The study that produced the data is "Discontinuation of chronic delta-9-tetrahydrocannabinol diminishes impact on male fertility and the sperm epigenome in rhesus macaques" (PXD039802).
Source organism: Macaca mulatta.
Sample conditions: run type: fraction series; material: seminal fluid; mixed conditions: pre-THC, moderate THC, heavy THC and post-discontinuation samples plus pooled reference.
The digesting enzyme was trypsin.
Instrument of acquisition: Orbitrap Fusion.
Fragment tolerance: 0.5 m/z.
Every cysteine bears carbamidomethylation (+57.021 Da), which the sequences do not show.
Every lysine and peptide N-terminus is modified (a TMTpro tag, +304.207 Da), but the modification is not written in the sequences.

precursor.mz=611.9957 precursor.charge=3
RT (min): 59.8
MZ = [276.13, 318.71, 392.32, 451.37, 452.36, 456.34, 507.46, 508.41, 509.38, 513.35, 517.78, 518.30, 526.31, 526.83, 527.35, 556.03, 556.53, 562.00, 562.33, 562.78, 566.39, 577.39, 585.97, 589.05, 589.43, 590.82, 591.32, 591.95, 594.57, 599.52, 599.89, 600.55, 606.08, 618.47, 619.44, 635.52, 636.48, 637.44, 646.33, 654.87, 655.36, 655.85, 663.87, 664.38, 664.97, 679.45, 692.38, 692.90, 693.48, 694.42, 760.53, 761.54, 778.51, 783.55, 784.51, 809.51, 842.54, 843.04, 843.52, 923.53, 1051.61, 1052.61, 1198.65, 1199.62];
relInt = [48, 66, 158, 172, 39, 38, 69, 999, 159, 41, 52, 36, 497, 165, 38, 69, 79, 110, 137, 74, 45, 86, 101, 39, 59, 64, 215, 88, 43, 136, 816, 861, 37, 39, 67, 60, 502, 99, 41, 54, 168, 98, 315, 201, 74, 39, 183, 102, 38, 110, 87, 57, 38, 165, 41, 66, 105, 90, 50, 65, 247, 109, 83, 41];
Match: NFQDNQFQGK (prob. 0.99)
Modifications: only the fixed ones
Matched intensity: 59%
Bond coverage: 8 of 9
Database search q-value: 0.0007
Measured neutral mass: 1832.965 Da
Residues the ladder does not order: N1-F2
Labelled peaks: 451.37: y1, 508.41: y2, 636.48: y3, 783.55: y4, 392.32: y4^2+, 456.34: y5^2+, 513.35: y6^2+, 566.39: b2, 694.42: b3, 809.51: b4, 923.53: b5, 1051.61: b6, 526.31: b6^2+, 1198.65: b7, 599.89: b7^2+, 663.87: b8^2+, 692.38: b9^2+, 618.47: y3-H2O, 619.44: y3-NH3, 562.00: y7-H2O^2+, 590.82: b7-H2O^2+, 654.87: b8-H2O^2+, 452.36: y1 isotope, 509.38: y2 isotope, 637.44: y3 isotope, 784.51: y4 isotope, 1052.61: b6 isotope, 1199.62: b7 isotope